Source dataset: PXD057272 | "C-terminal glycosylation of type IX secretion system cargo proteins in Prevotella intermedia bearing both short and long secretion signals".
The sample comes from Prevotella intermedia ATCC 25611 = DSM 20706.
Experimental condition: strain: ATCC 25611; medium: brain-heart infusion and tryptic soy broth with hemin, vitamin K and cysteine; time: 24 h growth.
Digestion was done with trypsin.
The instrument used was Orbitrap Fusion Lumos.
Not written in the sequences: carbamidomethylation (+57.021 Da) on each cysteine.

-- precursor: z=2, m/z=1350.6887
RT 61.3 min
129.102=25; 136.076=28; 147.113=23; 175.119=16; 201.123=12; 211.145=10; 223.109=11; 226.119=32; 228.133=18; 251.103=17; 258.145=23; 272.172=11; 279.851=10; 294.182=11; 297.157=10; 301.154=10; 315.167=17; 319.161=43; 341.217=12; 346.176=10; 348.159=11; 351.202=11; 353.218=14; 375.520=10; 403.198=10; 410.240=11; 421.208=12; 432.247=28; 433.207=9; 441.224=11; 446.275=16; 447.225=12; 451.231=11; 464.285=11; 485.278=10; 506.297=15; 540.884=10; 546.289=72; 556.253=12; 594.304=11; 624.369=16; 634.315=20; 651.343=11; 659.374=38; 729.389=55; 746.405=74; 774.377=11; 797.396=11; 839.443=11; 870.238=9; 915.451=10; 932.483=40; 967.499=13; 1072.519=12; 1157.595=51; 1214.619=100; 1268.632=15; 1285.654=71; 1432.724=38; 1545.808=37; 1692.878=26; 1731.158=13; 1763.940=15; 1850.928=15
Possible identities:
1) YSIGLGSTASAFLFAGPQWSINIGDK, probability 99%
PTMs: none; Molecular formula: C125H186N30O37; Theoretical neutral mass: 2699.3595 Da; Mass error: +1.2 ppm; Share of listed intensity explained: 66%; Bonds covered: 15 of 25; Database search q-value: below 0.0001; Observed mass: 2699.363 Da; Order not fixed by the main ion series: Y1-S2, I3-G4, L5-A11, P17-Q18, G24-D25
Fragment ions:
129.102=25 y1-18; 136.076=28 immonium Y; 147.113=23 y1; 175.119=16 ?; 201.123=12 internal-SI; 211.145=10 ?; 223.109=11 a2; 226.119=32 internal-PQ; 228.133=18 internal-IN; 251.103=17 b2; 258.145=23 internal-SIG; 272.172=11 ?; 279.851=10 ?; 294.182=11 ?; 297.157=10 internal-SIN-18; 301.154=10 y3-18; 315.167=17 internal-SIN; 319.161=43 y3; 341.217=12 internal-INI; 346.176=10 b3-18; 348.159=11 ?; 351.202=11 ?; 353.218=14 ?; 375.520=10 ?; 403.198=10 b4-18; 410.240=11 ?; 421.208=12 b4; 432.247=28 y4; 433.207=9 ?; 441.224=11 ?; 446.275=16 ?; 447.225=12 ?; 451.231=11 ?; 464.285=11 ?; 485.278=10 ?; 506.297=15 ?; 540.884=10 ?; 546.289=72 y5; 556.253=12 ?; 594.304=11 ?; 624.369=16 ?; 634.315=20 ?; 651.343=11 ?; 659.374=38 y6; 729.389=55 ?; 746.405=74 y7; 774.377=11 ?; 797.396=11 ?; 839.443=11 ?; 870.238=9 ?; 915.451=10 y8-17; 932.483=40 y8; 967.499=13 ?; 1072.519=12 ?; 1157.595=51 y10; 1214.619=100 y11; 1268.632=15 ?; 1285.654=71 y12; 1432.724=38 y13; 1545.808=37 y14; 1692.878=26 y15; 1731.158=13 ?; 1763.940=15 ?; 1850.928=15 ?